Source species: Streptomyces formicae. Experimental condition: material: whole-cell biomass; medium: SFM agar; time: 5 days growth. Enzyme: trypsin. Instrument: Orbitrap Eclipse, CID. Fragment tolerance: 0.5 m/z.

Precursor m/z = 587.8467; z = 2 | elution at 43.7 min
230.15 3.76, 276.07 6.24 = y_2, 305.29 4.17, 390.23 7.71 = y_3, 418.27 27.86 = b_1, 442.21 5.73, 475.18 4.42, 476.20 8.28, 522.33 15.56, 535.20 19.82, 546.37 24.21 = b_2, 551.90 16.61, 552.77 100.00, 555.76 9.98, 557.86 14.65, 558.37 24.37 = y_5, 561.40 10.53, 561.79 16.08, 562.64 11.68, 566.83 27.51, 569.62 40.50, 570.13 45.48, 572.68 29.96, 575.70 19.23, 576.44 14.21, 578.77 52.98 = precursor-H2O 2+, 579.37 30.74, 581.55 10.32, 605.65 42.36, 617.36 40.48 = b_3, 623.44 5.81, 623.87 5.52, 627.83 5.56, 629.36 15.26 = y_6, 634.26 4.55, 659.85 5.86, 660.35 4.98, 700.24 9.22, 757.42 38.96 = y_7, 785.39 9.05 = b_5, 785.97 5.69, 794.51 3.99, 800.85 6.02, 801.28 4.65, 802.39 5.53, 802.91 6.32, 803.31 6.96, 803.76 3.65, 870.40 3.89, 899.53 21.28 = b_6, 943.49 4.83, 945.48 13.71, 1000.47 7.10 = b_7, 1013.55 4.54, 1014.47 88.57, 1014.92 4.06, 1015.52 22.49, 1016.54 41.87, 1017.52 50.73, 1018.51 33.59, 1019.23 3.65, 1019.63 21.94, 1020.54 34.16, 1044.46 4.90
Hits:
1. [+304.2071]-LQAPANTR (99%)
Precursor error: -0.2 ppm; Intensity explained: 23%; Backbone bonds with an ion: 6 of 7; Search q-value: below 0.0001; From protein: Phage Gp37Gp68 (KY5_6236c, A0A291QIE9); Location: 298-305; Taxon: Streptomyces formicae; Stretches of unproven order: P4-A5